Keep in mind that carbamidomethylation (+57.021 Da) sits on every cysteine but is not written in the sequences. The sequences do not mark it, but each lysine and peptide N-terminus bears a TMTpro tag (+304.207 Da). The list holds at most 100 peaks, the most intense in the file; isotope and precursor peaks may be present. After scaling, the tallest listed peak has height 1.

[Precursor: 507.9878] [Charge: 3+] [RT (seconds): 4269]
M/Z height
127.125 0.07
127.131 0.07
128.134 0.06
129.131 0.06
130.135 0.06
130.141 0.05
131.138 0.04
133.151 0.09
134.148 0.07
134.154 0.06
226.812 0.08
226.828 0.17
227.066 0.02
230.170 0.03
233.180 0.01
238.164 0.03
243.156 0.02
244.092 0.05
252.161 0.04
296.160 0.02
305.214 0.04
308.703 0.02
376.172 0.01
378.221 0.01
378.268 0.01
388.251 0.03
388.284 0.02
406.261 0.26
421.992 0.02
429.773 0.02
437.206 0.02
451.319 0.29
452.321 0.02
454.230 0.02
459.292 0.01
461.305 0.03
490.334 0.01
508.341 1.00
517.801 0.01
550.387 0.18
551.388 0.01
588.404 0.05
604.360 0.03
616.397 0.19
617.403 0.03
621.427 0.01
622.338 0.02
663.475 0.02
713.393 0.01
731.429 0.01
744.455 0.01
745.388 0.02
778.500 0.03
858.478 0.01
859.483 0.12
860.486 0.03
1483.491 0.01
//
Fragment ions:
451.319  y1
406.261  b1
616.397  b3
550.387  y2
859.483  b5
133.151  tag reporter
134.148  tag reporter
127.125  tag reporter
127.131  tag reporter
134.154  tag reporter
130.135  tag reporter
129.131  tag reporter
128.134  tag reporter
244.092  int(QD)
130.141  tag reporter
588.404  a3
305.214  whole tag
131.138  tag reporter
778.500  y4
860.486  b5 13C
617.403  b3 13C
663.475  y3
452.321  y1 13C
454.230  int(PIQD)
744.455  b4
378.268  a1
551.388  y2 13C
Leading candidate: TPIQDLVK (almost certain)
Modifications: only the fixed ones; Mass error: -0.5 ppm; Explained intensity: 53%; Bonds covered: 6 of 7; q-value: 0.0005; Organism: Bdellovibrio bacteriovorus; Precursor neutral mass: 1520.942 Da

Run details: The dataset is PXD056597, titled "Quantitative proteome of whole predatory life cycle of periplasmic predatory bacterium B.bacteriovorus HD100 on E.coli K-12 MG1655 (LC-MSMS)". The analysed material came from Bdellovibrio bacteriovorus HD100. Sample details: strain: HD100 and K-12 MG1655; material: cell pellet; genotype: wild type; medium: Ca/HEPES buffer. Enzymatic digestion was performed using trypsin. Acquisition instrument: Orbitrap Fusion Lumos.